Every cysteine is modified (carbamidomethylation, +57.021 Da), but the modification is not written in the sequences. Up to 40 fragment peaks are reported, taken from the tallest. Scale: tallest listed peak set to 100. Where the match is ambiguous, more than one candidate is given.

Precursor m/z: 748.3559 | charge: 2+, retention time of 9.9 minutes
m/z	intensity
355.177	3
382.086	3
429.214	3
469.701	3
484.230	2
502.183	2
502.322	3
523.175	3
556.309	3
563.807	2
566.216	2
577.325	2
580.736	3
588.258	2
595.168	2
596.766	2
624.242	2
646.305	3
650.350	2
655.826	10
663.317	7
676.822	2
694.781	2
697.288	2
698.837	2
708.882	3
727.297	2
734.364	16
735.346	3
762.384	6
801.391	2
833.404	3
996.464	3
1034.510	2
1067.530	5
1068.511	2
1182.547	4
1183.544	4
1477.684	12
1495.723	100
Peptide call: GQKDAYVGDEAQSK (high)
Modified residues: none
Intensity explained: 61%
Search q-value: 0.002
Residues whose order the peaks leave open: G1-Q2, G8-K14
Interpreted peaks: y8 = 833.404 | y9 = 996.464 | y10 = 1067.530 | y11 = 1182.547 | y12(2+) = 655.826 | b4 = 429.214 | b6 = 663.317 | b7 = 762.384 | b8-H2O = 801.391 | prec = 1495.723 | y11 isotope = 1183.544

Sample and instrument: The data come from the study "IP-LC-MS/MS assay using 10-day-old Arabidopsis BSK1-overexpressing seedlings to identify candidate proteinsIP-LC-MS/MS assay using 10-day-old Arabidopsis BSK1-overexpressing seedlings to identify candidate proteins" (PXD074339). Sample species: Arabidopsis thaliana. The study seeks proteins that interact with the kinase BSK1 in Arabidopsis. The sample: material: seedlings; time: 10 days; extract: anti-GFP immunoprecipitation. Cleaved with trypsin. Mass spectrometer: timsTOF Pro. Fragmentation method: CID.